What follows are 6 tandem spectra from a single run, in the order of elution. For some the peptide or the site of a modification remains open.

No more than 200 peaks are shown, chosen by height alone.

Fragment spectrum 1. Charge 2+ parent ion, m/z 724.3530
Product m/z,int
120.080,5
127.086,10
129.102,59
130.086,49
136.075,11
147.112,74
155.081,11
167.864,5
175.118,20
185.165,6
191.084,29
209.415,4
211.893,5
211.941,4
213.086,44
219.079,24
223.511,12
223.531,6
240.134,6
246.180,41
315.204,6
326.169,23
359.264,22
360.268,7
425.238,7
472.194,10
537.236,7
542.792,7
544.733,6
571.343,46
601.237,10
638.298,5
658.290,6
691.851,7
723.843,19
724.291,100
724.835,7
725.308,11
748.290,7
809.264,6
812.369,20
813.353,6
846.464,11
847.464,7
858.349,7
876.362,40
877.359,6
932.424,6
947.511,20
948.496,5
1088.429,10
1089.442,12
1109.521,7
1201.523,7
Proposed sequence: M(+15.99)ASGHTFQPDLVK with an M+1 precursor
Probability: 99%
Also possible: none in contention
Protein: Acetoacetyl-CoA synthetase (Aacs, Q9D2R0)
Measured neutral mass: 1446.691 Da (M+1 peak)
Peak identities: y1 147.11 | y2 246.18 | y3 359.26 | y5 571.34 | y7 846.46 | y8 947.51 | y9(2+) 542.79 | b2 219.08 | b6 601.24 | b8 876.36 | b10 1088.43 | b10(2+) 544.73 | b11 1201.52 | y1-H2O 129.10 | y1-NH3 130.09 | b2-CH4SO 155.08 | b6-CH4SO 537.24 | b8-CH4SO 812.37 | b8-H2O 858.35 | a2 191.08 | prec-CH4SO(2+) 691.85 | internal PD 213.09 | internal PDL 326.17 | internal PDLV 425.24 | Imm-F 120.08 | y3 isotope 360.27 | y7 isotope 847.46 | b8 isotope 877.36

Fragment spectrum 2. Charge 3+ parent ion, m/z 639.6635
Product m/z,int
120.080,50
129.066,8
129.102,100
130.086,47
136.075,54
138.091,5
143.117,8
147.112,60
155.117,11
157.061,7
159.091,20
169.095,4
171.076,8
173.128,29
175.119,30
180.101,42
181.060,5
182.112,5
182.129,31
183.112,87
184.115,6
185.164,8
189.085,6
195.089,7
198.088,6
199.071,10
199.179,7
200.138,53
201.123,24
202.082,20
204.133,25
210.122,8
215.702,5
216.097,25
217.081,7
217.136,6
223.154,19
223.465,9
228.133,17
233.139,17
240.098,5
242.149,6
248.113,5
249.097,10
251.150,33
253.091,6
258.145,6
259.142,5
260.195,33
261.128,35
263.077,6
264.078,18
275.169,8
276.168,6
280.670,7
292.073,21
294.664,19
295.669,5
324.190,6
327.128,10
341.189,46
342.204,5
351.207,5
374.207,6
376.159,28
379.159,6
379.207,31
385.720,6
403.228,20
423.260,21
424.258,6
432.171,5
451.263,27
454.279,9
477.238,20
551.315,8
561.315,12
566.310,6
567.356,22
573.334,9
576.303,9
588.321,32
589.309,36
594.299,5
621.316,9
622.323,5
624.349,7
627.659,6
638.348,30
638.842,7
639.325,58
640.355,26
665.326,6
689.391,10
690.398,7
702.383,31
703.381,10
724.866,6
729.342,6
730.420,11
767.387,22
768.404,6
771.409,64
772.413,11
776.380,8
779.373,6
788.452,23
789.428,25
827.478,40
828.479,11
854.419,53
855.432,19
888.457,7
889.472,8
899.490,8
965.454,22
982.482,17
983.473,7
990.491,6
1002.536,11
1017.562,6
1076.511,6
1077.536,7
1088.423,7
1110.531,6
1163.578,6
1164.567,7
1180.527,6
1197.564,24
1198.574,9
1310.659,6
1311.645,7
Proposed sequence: QVLQHLSQQSESQYLK with an M+1 precursor
Probability: 99%
Also possible: none in contention
Protein: E3 ubiquitin-protein ligase HACE1 (Hace1, Q3U0D9)
Measured neutral mass: 1915.969 Da (M+1 peak)
Peak identities: y1 147.11 | y2 260.20 | y3 423.26 | y4 551.32 | y4(2+) 276.17 | y6 767.39 | y7 854.42 | y8 982.48 | y9 1110.53 | y10 1197.56 | y11 1310.66 | b2 228.13 | y1-H2O 129.10 | y1-NH3 130.09 | y5-NH3 621.32 | y8-NH3 965.45 | y10-NH3 1180.53 | y13-H2O(2+) 779.37 | b2-H2O 210.12 | b3-NH3 324.19 | b4-H2O 451.26 | b5-H2O 588.32 | b5-NH3 589.31 | b5-H2O(2+) 294.66 | b6-NH3 702.38 | b6-H2O(2+) 351.21 | b7-H2O 788.45 | b7-NH3 789.43 | a2 200.14 | internal SQY 379.16 | internal LQH 379.21 | internal QSES 432.17 | Imm-Y 136.08 | y5-NH3 isotope 622.32 | b6-NH3 isotope 703.38 | y10 isotope 1198.57

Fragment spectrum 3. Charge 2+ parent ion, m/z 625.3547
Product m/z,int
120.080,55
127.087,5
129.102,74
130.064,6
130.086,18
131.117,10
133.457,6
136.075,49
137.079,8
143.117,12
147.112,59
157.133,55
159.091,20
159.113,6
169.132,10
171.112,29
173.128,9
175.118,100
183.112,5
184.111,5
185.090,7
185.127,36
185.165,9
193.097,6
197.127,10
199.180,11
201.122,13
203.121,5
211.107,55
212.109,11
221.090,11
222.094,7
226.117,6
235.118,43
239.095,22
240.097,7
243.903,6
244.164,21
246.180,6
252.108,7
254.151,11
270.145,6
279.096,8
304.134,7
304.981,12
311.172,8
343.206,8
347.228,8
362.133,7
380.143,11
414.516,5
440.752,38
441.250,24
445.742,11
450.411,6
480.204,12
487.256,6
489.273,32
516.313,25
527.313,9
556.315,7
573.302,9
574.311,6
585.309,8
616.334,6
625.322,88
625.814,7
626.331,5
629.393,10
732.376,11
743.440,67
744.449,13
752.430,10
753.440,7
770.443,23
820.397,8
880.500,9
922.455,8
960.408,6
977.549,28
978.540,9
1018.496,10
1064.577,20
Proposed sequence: ALSPHNILLDR with an M+1 precursor
Probability: 99%
Also possible: none in contention
Protein: TBC domain-containing protein kinase-like protein (Tbck, Q8BM85)
Measured neutral mass: 1248.695 Da (M+1 peak)
Peak identities: y1 175.12 | y4 516.31 | y5 629.39 | y6 743.44 | y7 880.50 | y7(2+) 440.75 | y8 977.55 | y8(2+) 489.27 | y9 1064.58 | b2 185.13 | b3-H2O 254.15 | a2 157.13 | a3 244.16 | prec-NH3(2+) 616.33 | y7(2+) isotope 441.25 | y6 isotope 744.45

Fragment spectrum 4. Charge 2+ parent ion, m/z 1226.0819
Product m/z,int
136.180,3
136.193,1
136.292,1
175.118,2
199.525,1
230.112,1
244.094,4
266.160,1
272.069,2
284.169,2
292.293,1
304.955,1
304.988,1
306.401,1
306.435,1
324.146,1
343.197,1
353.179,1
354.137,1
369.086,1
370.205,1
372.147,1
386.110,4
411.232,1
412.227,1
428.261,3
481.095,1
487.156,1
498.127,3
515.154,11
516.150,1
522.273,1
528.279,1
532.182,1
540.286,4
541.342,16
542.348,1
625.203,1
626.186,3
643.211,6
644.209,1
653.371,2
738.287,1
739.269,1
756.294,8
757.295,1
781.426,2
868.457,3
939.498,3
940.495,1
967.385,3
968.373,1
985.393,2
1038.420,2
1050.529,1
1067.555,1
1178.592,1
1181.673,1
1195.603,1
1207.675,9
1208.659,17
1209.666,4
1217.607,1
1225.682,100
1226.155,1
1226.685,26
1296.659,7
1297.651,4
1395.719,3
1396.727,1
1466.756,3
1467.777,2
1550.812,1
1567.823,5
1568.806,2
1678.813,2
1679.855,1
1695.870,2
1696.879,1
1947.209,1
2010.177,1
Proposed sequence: C(+57.02)Q(-17.03)NEQLQTAVTQQASQIQQHK
Probability: 55%
Also possible: C(+57.02)QN(-17.03)EQLQTAVTQQASQIQQHK, probability 15%; other, probability 30%
Measured neutral mass: 2450.149 Da
Peak identities (first sequence): y2 284.17 | y3 412.23 | y4 540.29 | y5 653.37 | y6 781.43 | y7 868.46 | y8 939.50 | y9 1067.56 | y10 1195.60 | y11 1296.66 | y12 1395.72 | y13 1466.76 | y14 1567.82 | y15 1695.87 | b2 272.07 | b3 386.11 | b4 515.15 | b5 643.21 | b6 756.29 | b8 985.39 | y2-H2O 266.16 | y4-H2O 522.27 | y9-NH3 1050.53 | y10-NH3 1178.59 | b3-NH3 369.09 | b4-NH3 498.13 | b5-H2O 625.20 | b5-NH3 626.19 | b6-H2O 738.29 | b6-NH3 739.27 | b8-H2O 967.39 | b8-NH3 968.37 | b9-H2O 1038.42 | a4 487.16 | internal QT 230.11 | internal LQT 343.20 | internal NEQ-H2O 354.14 | internal QLQ 370.21 | internal NEQ 372.15 | b5 isotope 644.21 | b6 isotope 757.30 | y8 isotope 940.50 | y12 isotope 1396.73 | y15 isotope 1696.88

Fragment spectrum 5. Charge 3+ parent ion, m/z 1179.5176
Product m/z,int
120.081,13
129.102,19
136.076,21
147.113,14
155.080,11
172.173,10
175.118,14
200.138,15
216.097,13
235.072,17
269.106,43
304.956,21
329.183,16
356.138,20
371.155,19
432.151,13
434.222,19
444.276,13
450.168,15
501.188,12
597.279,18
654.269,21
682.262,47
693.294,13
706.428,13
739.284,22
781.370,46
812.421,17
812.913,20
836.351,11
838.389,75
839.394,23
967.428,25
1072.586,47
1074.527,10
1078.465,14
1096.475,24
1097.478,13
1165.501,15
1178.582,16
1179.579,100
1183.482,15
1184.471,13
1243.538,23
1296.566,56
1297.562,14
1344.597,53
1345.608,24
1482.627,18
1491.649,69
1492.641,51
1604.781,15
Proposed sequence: MHSYYGPPSYLGQSM(+15.99)SQIFTFEEGPSYSEAK with an M+2 precursor
Probability: 98%
Also possible: none in contention
Protein: Doublesex- and mab-3-related transcription factor 1 (Dmrt1, Q9QZ59)
Measured neutral mass: 3535.531 Da (M+2 peak)
Peak identities: y1 147.11 | y4 434.22 | y5 597.28 | y7 781.37 | y8 838.39 | y9 967.43 | y10 1096.48 | y11 1243.54 | y12 1344.60 | y13 1491.65 | b2 269.11 | b3 356.14 | b5 682.26 | b6 739.28 | b10 1183.48 | b11 1296.57 | y1-H2O 129.10 | y2-H2O 200.14 | y3-H2O 329.18 | y10-H2O 1078.47 | b4-H2O 501.19 | a5 654.27 | internal GP 155.08 | internal QS 216.10 | internal SM(+15.99) 235.07 | internal EGPS 371.16 | Imm-F 120.08 | Imm-Y 136.08 | y8 isotope 839.39 | y10 isotope 1097.48 | b11 isotope 1297.56 | y12 isotope 1345.61 | y13 isotope 1492.64

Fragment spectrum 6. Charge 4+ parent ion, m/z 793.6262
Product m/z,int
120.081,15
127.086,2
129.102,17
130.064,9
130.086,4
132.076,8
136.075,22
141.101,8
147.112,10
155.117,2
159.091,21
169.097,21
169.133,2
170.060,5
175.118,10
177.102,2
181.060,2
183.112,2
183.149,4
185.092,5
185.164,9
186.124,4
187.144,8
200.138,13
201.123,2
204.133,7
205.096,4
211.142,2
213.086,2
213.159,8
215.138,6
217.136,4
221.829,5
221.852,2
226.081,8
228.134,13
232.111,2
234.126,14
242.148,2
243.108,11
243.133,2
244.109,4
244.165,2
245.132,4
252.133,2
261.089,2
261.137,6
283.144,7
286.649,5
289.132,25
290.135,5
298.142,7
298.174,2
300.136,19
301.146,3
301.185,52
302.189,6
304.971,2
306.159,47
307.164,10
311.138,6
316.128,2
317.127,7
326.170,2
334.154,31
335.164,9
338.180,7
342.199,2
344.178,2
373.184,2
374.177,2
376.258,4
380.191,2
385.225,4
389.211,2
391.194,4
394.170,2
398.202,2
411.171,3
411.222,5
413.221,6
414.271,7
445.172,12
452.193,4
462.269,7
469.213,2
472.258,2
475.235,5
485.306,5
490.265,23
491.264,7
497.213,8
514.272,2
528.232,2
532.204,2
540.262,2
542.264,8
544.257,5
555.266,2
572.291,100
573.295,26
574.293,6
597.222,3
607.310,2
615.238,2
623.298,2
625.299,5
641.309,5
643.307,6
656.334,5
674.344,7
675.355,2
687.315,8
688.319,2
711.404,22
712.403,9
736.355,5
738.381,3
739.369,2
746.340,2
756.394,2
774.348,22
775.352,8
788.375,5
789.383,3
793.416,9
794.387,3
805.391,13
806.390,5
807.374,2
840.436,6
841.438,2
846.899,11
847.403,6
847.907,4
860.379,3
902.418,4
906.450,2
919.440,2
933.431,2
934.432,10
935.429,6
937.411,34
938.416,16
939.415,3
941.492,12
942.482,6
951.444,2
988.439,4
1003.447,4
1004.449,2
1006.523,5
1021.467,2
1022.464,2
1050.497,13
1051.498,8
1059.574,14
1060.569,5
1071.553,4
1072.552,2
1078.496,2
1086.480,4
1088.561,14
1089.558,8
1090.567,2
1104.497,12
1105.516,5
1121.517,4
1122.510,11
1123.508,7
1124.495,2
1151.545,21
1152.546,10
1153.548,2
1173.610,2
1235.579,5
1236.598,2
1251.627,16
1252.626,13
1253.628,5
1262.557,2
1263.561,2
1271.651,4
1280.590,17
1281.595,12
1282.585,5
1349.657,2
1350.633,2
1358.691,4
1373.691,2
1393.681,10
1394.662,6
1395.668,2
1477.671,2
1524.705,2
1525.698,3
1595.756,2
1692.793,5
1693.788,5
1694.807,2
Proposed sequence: KFDVPSMESTLNQPAMLETLYSDPHYR with an M+2 precursor
Probability: 98%
Also possible: none in contention
Protein: Centrosomal protein of 85 kDa (Cep85, Q8BMK0)
Measured neutral mass: 3170.476 Da (M+2 peak)
Peak identities: y1 175.12 | y2 338.18 | y3 475.24 | y4 572.29 | y4(2+) 286.65 | y5 687.32 | y6 774.35 | y7 937.41 | y7(2+) 469.21 | y8 1050.50 | y9 1151.55 | y10 1280.59 | y11 1393.68 | y12 1524.71 | y13 1595.76 | y14 1692.79 | y14(2+) 846.90 | b3 391.19 | b4 490.27 | b6 674.34 | b7 805.39 | b8 934.43 | b9 1021.47 | b10 1122.51 | b11 1235.58 | b13 1477.67 | y4-NH3 555.27 | y5-H2O(2+) 335.16 | y10-H2O 1262.56 | y10-NH3 1263.56 | y15-NH3(2+) 902.42 | b3-H2O 373.18 | b4-H2O 472.26 | b6-H2O 656.33 | b9-H2O 1003.45 | b10-H2O 1104.50 | a4 462.27 | internal PAM 300.14 | internal PSM 316.13 | internal LET-H2O 326.17 | internal LET 344.18 | internal PAML 413.22 | internal PSME 445.17 | internal PSMES 532.20 | internal PAMLE 542.26 | internal PAMLET 643.31 | Imm-F 120.08 | Imm-Y 136.08 | b4 isotope 491.26 | y4 isotope 573.30 | y4 2nd isotope 574.29 | y5 isotope 688.32 | y6 isotope 775.35 | b7 isotope 806.39 | y14(2+) isotope 847.40 | y14(2+) 2nd isotope 847.91 | b8 isotope 935.43 | y7 isotope 938.42 | y7 2nd isotope 939.42 | b9-H2O isotope 1004.45 | b9 isotope 1022.46 | y8 isotope 1051.50 | b10 isotope 1123.51 | y9 isotope 1152.55 | y9 2nd isotope 1153.55 | y10 isotope 1281.60 | y12 isotope 1525.70 | y14 isotope 1693.79

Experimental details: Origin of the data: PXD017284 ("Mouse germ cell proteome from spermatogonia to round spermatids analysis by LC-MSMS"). Species: Mus musculus. Experimental condition: material: male germ cells; fraction: fraction 3. Enzymatic digestion was performed using trypsin. The instrument in this experiment was Q Exactive HF; ions were fragmented by HCD.